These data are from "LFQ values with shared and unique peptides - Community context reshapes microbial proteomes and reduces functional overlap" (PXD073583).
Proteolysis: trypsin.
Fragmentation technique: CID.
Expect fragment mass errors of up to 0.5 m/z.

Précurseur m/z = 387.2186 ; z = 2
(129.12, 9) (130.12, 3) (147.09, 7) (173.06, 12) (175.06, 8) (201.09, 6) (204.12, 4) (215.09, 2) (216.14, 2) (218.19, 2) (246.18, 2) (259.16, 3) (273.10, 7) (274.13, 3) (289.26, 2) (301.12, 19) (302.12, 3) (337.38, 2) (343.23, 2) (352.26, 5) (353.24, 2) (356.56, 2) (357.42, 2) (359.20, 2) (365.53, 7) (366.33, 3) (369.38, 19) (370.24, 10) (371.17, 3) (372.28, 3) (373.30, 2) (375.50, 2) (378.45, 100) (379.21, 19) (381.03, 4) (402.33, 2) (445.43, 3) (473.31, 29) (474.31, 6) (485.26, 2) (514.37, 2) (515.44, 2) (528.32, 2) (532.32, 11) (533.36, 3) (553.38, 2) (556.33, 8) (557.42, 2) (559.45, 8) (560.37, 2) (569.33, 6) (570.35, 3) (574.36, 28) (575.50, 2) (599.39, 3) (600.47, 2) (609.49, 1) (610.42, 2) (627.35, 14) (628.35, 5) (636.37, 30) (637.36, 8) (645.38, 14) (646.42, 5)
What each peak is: 147.09: y1 +K, 218.19: y2 +A, 289.26: y3 +A, 402.33: y4 +I, 473.31: y5 +A, 636.37: y6 +Y, 301.12: b2 +HY, 372.28: b3 +A, 485.26: b4 +I, 556.33: b5 +A, 627.35: b6 +A, 129.12: y1-H2O, 201.09: y2-NH3, 273.10: a2, 528.32: a5, 378.45: precursor-H2O(2+), 474.31: y5 13C, 557.42: b5 13C, 628.35: b6 13C, 637.36: y6 13C
Best hit: HYAIAAK
Posterior probability: 99%
Could also be: none found
Modified residues: none | Molecular formula: C36H56N10O9 | Monoisotopic mass: 772.4232 Da | Share of listed intensity explained: 54% | Source protein: Indolepyruvate oxidoreductase subunit IorA (SAMN02745229_02347, A0A1M5ZJV5) | Protein's organism: Butyrivibrio fibrisolvens | Neutral mass: 772.423 Da